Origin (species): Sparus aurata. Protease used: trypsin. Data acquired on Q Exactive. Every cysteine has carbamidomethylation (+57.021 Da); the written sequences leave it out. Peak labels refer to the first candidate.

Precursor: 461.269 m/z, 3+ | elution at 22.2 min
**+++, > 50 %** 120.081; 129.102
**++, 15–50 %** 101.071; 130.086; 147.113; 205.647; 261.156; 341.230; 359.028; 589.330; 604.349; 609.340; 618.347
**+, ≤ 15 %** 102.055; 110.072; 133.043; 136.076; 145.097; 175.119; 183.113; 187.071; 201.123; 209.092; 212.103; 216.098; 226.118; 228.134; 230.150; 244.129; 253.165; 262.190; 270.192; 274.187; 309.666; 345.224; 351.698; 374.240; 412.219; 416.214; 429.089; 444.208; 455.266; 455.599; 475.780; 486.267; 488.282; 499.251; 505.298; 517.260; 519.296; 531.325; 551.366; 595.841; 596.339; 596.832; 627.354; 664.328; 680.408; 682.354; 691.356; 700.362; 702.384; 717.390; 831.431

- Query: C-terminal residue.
  The residue is lysine (K).

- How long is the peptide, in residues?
  The peptide has 12 residues.

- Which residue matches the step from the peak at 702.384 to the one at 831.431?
  Observed difference: 129.047. Matching residue: glutamate (E). Residue mass: 129.043.

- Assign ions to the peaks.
  y1 = 147.11 | y6 = 702.38 | y6^2+ = 351.70 | y7 = 831.43 | b2 = 270.19 | b3 = 341.23 | b5 = 551.37 | b6 = 680.41 | b8^2+ = 475.78 | b9^2+ = 519.30 | b11^2+ = 618.35 | y1-H2O = 129.10 | y1-NH3 = 130.09 | y2-H2O = 230.15 | b2-NH3 = 253.17 | b11-H2O^2+ = 609.34 | precursor-H2O^3+ = 455.27 | E immonium = 102.06 | precursor-H2O^3+ iso1 = 455.60

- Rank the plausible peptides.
  LRAPLENRSPTK
Estimated confidence: 0.99
Apparently also in the isolation window: TKADTFQTNINK (3+), giving y2 = 261.16 | y3 = 374.24 | b4 = 416.21 | y4 = 488.28 | b5 = 517.26 | y5 = 589.33 | b6 = 664.33 | y6 = 717.39